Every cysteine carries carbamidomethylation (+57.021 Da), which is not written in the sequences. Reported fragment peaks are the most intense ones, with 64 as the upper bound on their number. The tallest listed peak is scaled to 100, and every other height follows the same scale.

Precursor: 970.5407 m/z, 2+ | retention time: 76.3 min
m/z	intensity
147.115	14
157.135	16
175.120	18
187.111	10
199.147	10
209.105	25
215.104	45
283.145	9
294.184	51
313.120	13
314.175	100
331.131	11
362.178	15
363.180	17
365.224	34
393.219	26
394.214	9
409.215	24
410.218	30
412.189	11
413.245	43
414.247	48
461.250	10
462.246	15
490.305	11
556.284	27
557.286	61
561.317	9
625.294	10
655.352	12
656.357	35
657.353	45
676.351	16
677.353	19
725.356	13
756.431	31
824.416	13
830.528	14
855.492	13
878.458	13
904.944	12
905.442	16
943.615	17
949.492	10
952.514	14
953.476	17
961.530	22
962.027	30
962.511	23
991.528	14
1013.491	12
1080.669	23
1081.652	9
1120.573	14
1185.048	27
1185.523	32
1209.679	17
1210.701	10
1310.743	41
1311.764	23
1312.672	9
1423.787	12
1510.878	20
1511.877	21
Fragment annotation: y1+ at 175.120, b3-H2O+ at 313.120, b3+ at 331.131, b4-H2O+ at 412.189, y4+ at 490.305, y7+ at 830.528, y8+ at 943.615, parent-H2O++ at 961.530, parent-NH3++ at 962.027, y9+ at 1080.669, y10+ at 1209.679, y11+ at 1310.743, y13+ at 1510.878, y13+ isotope at 1511.877
Likeliest peptide: ENSVSITEHLQVITTLR
Conf.: probable, 90%
Modifications: none | Bond coverage: 9 of 16 | From protein: Ankycorbin (RAI14, Q9P0K7)

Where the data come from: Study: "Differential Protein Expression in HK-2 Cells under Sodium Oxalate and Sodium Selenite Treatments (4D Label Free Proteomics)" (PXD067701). The sample was taken from Homo sapiens. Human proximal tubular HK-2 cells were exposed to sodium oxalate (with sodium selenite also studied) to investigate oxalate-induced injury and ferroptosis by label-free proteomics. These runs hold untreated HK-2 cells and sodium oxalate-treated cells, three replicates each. Recorded for this sample: strain: HK-2; material: cells. Digestion was done with trypsin. MS/MS on Q Exactive, fragmentation by HCD.